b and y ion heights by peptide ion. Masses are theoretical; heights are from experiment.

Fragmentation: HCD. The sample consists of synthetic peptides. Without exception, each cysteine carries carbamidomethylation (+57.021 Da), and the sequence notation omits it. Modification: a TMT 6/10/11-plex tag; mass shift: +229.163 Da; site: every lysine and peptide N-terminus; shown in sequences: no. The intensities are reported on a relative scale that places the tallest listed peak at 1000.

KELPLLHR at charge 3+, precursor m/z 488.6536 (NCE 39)
BEGIN PEAKS
(175.119, 1000) y1
(294.218, 90) b1(2+)
(312.178, 90) y2
(318.203, 50) y5(2+)
(358.739, 910) b2(2+)
(415.281, 550) b3(2+)
(425.262, 80) y3
(463.807, 340) b4(2+)
(520.349, 870) b5(2+)
(538.346, 60) y4
(576.891, 410) b6(2+)
(587.428, 30) b1
(635.399, 400) y5
(645.421, 110) b7(2+)
(716.471, 70) b2
(748.483, 110) y6
(829.555, 70) b3
(877.525, 70) y7
(926.608, 10) b4
(1039.692, 50) b5
END PEAKS

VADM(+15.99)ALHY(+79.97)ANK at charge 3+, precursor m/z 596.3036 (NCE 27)
BEGIN PEAKS
(329.239, 40) b1
(376.276, 120) y1
(471.226, 1000) y5(2+)
(490.319, 220) y2
(492.263, 580) b7(2+)
(515.303, 370) b3
(527.768, 180) y6(2+)
(561.356, 450) y3
(563.286, 80) y7(2+)
(613.778, 600) b8(2+)
(636.804, 430) y8(2+)
(649.296, 210) b9(2+)
(662.338, 30) b4
(706.318, 70) b10(2+)
(729.836, 50) y10(2+)
(733.375, 170) b5
(804.385, 370) y4
(846.459, 250) b6
(941.444, 60) y5
END PEAKS

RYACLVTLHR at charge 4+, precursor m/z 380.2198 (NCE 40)
BEGIN PEAKS
(156.593, 90) y2(2+)
(175.119, 1000) y1
(193.639, 180) b1(2+)
(275.171, 90) b2(2+)
(310.690, 260) b3(2+)
(312.178, 460) y2
(386.271, 80) b1
(390.705, 600) b4(2+)
(425.262, 210) y3
(447.247, 100) b5(2+)
(496.781, 30) b6(2+)
(526.310, 270) y4
(549.335, 40) b2
(620.372, 110) b3
(780.402, 130) b4
(893.486, 60) b5
END PEAKS

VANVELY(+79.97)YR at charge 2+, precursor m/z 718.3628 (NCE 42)
BEGIN PEAKS
(175.119, 880) y1
(329.239, 660) b1
(338.182, 240) y2
(400.276, 360) b2
(514.319, 880) b3
(581.212, 180) y3
(613.387, 520) b4
(694.296, 430) y4
(742.430, 1000) b5
(823.339, 50) y5
(855.514, 310) b6
(922.407, 130) y6
(1036.450, 80) y7
(1098.543, 40) b7
(1107.487, 260) y8
END PEAKS